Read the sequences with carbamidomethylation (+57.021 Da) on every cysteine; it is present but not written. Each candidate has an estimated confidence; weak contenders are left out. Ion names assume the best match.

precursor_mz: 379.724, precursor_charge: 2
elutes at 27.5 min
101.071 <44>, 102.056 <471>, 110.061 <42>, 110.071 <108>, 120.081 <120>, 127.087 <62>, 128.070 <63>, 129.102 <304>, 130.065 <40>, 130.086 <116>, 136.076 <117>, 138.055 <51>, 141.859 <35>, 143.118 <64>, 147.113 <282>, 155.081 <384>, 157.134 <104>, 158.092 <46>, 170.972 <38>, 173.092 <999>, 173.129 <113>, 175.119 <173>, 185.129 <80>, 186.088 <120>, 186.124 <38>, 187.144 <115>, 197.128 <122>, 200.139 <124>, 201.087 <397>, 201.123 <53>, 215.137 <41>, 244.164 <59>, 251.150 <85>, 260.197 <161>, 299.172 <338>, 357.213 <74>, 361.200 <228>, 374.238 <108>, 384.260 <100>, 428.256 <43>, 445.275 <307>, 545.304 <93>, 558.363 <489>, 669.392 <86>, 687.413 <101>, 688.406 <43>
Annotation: 147.113 [y1 +K]; 260.197 [y2 +I]; 374.238 [y3 +N]; 445.275 [y4 +A]; 558.363 [y5 +I]; 687.413 [y6 +E]; 201.087 [b2 +AE]; 129.102 [y1-H2O]; 130.086 [y1-NH3]; 357.213 [y3-NH3]; 428.256 [y4-NH3]; 669.392 [y6-H2O]; 173.092 [a2]; 157.134 [internal IA-CO]; 158.092 [internal AN-CO]; 185.129 [internal IA]; 186.088 [internal AN]; 299.172 [internal IAN]; 102.056 [imm E]
Call: AEIANIK
Confidence: confident
Elemental formula: C33H59N9O11
Share of listed intensity explained: 64%
Bonds covered: 6 of 6
Organism: Mus musculus
Precursor neutral mass: 757.433 Da

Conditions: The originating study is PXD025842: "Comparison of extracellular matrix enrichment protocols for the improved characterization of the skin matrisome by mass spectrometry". The origin of the sample is Mus musculus. The sample: material: back skin; extract: enzymatic decellularization (phospholipase A2). The protease here was trypsin. Source instrument: Q Exactive HF.